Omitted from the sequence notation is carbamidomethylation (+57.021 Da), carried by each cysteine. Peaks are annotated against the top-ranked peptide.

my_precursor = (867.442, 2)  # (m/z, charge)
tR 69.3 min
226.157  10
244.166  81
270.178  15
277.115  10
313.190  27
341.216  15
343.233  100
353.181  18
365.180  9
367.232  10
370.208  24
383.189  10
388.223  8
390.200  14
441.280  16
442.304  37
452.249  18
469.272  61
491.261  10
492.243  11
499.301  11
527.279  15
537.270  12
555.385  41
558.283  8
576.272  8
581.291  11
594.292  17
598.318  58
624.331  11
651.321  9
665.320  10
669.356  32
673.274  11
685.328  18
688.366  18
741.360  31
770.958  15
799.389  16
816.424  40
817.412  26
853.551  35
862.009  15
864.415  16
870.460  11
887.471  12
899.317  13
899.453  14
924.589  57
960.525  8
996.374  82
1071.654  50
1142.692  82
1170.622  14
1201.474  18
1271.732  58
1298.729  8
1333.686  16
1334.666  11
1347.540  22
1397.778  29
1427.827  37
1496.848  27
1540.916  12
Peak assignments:
ion	m/z
y5	685.328
y7 +TI	899.453
y10 +TGI	1170.622
y11 +Y	1333.686
b6	665.320
b4-H2O	383.189
b8-H2O	817.412
Ranking: {"EASIYTGITIAEYFR": 0.90}
Modifications: none; Elemental formula: C80H120N18O25; Calculated monoisotopic mass: 1732.8672 Da; Bonds covered: 5 of 14; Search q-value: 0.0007; Neutral mass: 1732.869 Da

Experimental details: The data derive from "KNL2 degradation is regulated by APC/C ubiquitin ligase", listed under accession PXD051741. In terms of species, the sample is from Arabidopsis thaliana. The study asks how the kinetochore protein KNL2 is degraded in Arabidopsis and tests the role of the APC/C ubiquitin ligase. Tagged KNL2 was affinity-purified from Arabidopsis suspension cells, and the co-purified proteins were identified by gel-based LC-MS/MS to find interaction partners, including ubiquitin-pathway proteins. Sample details: extract: IgG bead affinity purification, in-gel tryptic digest. Enzyme: trypsin. Spectra were acquired on maXis.